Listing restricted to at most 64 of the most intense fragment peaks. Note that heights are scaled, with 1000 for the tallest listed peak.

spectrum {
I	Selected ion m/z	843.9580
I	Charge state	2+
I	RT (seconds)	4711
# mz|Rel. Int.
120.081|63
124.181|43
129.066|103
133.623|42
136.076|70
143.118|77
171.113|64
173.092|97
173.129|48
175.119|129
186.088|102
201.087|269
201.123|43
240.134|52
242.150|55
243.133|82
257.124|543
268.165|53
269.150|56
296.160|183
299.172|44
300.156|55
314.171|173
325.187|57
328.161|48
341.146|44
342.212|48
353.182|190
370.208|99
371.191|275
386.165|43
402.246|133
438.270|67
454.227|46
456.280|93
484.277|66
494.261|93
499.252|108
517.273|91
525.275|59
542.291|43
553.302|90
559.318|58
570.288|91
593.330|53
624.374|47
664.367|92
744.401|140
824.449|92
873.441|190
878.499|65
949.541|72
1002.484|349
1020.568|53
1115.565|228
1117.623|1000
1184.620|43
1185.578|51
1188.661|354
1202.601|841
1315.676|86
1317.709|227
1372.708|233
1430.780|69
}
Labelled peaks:
* 494.261 = y4
* 593.330 = y5 +V
* 664.367 = y6 +A
* 878.499 = y8 +TI
* 949.541 = y9 +A
* 1020.568 = y10 +A
* 1117.623 = y11 +P
* 559.318 = y11^2
* 1188.661 = y12 +A
* 1317.709 = y13 +E
* 1430.780 = y14 +L
* 129.066 = b2 +AG
* 257.124 = b3 +Q
* 370.208 = b4 +L
* 499.252 = b5 +E
* 570.288 = b6 +A
* 353.182 = b4-NH3
* 342.212 = a4
* 542.291 = a6
* 240.134 = APA internal
* 296.160 = LEA-H2O internal
* 299.172 = GQL internal
* 300.156 = AVE internal
* 314.171 = LEA internal
* 371.191 = QLE internal
* 120.081 = Imm-F
Leading candidate: AGQLEAPAATIAVEAFK
Estimated probability: 0.99
Next best: none found
Modifications: none; Elemental formula: C76H123N19O24; Explained intensity: 49%; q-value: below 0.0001; Taxon: Paracoccus denitrificans

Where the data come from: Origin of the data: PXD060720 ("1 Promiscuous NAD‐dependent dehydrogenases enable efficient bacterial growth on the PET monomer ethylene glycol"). Sampled organism(s): Paracoccus denitrificans SD1. Experimental condition: material: cells. Cleavage enzyme: trypsin. Acquisition details: instrument Orbitrap Exploris 480, fragmentation HCD.